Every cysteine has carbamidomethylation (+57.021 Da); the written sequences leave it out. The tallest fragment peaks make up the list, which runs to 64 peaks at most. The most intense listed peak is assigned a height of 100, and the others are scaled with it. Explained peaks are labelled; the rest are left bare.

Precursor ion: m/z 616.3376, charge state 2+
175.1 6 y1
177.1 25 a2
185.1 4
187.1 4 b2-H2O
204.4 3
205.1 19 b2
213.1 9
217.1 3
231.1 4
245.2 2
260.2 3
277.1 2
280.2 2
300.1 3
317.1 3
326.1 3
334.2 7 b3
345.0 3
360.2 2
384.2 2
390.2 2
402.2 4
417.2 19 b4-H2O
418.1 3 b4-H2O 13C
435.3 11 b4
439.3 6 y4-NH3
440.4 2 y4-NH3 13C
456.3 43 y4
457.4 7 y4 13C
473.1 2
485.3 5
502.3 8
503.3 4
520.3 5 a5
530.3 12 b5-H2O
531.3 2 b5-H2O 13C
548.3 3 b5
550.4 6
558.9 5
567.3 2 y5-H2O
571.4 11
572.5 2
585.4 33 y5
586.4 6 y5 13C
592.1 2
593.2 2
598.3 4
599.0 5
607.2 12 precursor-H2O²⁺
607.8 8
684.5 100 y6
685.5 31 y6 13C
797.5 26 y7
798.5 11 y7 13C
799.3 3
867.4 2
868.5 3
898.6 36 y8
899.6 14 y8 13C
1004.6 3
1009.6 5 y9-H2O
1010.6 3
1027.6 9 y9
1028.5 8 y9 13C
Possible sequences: {"GFETIVEPALR": "99%"}
PTMs: none
Calculated monoisotopic mass: 1230.6608 Da
Mass error: -0.2 ppm
Explained intensity: 78%
Cleavages seen: 7 of 10
Observed mass: 1230.661 Da
Order not fixed by the main ion series: G1-F2, P8-L10

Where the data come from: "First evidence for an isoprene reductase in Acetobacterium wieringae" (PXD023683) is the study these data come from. Sample conditions: organism: enrichment culture (Acetobacterium wieringae and Comamonas sp.); material: cells; medium: H2/bicarbonate minimal medium; treatment: isoprene; time: 10 days. The enzyme used for digestion was trypsin. The instrument in this experiment was Orbitrap Fusion Lumos; ions were fragmented by HCD. Fragment masses are of low resolution, good to about 0.5 m/z.